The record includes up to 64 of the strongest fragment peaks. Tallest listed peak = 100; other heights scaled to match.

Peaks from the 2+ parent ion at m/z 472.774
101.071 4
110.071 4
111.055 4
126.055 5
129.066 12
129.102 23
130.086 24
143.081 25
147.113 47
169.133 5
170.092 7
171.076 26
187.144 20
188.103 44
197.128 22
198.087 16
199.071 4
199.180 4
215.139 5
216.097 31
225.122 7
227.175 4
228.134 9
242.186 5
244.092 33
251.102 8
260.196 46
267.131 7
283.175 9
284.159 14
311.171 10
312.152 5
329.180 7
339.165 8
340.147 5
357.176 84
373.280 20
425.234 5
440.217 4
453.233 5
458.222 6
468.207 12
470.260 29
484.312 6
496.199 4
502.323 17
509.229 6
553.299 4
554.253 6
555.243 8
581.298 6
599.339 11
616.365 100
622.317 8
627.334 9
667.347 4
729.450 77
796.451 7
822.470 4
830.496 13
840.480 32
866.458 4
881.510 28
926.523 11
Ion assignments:
| m/z | ion |
|---|---|
| 147.11 | y_1 +K |
| 260.20 | y_2 +I |
| 373.28 | y_3 +I |
| 502.32 | y_4 +E |
| 616.37 | y_5 +N |
| 729.45 | y_6 +I |
| 830.50 | y_7 +T |
| 216.10 | b_2 +NT |
| 329.18 | b_3 +I |
| 129.10 | y_1-H2O |
| 130.09 | y_1-NH3 |
| 242.19 | y_2-H2O |
| 484.31 | y_4-H2O |
| 599.34 | y_5-NH3 |
| 198.09 | b_2-H2O |
| 199.07 | b_2-NH3 |
| 311.17 | b_3-H2O |
| 312.15 | b_3-NH3 |
| 554.25 | b_5-H2O |
| 555.24 | b_5-NH3 |
| 188.10 | a_2 |
| 187.14 | internal TI-CO |
| 197.13 | internal TI-H2O |
| 199.18 | internal II-CO |
| 215.14 | internal TI |
| 227.18 | internal II |
| 228.13 | internal IN |
| 244.09 | internal NE |
| 339.17 | internal INE-H2O |
| 357.18 | internal INE |
| 458.22 | internal TINE |
| 470.26 | internal INEI |
Proposed peptide: NTINEIIK
Reliability: 99%
Modifications: none | Formula: C41H73N11O14 | Calculated mass: 943.5338 Da | Cleavages seen: 7 of 7 | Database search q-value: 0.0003 | Order not fixed by the main ion series: none

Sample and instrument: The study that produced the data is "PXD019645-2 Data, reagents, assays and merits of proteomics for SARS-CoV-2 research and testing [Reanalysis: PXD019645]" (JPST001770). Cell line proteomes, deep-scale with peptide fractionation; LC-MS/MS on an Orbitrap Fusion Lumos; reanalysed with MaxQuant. Proteins were digested with trypsin. The peptides were measured on Orbitrap Fusion Lumos.